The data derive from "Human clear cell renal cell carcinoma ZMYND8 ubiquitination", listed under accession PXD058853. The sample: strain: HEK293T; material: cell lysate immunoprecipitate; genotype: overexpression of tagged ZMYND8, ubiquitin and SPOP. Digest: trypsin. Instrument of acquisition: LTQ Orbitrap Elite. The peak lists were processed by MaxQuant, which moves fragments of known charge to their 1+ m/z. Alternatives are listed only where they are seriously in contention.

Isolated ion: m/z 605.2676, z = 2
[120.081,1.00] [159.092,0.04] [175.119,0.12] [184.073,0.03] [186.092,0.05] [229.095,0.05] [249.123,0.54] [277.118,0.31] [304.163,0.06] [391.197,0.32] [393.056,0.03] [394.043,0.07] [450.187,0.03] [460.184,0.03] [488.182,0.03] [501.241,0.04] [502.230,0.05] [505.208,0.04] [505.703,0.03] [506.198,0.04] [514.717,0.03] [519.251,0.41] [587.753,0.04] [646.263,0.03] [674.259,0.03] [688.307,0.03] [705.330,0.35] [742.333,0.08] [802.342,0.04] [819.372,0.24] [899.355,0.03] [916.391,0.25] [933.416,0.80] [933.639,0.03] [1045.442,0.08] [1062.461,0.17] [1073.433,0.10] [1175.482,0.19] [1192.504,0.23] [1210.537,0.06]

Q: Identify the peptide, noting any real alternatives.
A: FENNWQSER, 99%

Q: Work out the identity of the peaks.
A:
y1: 175.119
y2: 304.163
y3: 391.197
y4: 519.251
y5: 705.330
y6: 819.372
y7: 933.416
y8: 1062.461
b2: 277.118
b4: 505.208
y4-H2O: 501.241
y4-NH3: 502.230
y5-NH3: 688.307
y6-NH3: 802.342
y7-NH3: 916.391
b4-NH3: 488.182
b5-NH3: 674.259
a2: 249.123
int NN: 229.095
immonium F: 120.081
immonium W: 159.092

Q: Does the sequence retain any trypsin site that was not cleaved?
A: None were missed.

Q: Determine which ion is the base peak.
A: The peak at m/z 120.081 is assigned to immonium F, which represents the immonium ion of phenylalanine.